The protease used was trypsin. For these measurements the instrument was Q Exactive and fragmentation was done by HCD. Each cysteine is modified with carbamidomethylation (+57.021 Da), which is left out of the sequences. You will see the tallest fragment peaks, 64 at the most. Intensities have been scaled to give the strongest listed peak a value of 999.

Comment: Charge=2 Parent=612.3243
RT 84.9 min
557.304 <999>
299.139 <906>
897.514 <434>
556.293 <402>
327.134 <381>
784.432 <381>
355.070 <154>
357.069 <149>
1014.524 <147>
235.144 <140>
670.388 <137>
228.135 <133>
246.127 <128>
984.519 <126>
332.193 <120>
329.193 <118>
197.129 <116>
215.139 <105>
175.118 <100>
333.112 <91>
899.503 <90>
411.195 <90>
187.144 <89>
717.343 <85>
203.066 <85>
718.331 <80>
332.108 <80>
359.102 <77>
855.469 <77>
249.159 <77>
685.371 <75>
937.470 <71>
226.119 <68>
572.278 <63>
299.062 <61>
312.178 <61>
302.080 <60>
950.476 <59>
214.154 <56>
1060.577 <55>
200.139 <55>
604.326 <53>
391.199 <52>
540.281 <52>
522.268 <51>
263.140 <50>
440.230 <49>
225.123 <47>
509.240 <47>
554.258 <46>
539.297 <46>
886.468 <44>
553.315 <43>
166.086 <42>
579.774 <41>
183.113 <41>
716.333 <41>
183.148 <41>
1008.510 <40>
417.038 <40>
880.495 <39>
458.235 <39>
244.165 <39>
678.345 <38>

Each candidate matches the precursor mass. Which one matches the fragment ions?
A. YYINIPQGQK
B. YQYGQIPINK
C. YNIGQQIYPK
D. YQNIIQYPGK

YYINIPQGQK, option A.

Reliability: 99%
Identified fragments:
y3	332.193
y5	557.304
y6	670.388
y7	784.432
y8	897.514
y9	1060.577
b2	327.134
b4	554.258
y5-17	540.281
y8-17	880.495
a2	299.139
int. IN-28	200.139
int. PQ	226.119
int. IN	228.135
int. YIN	391.199
int. PQGQ	411.195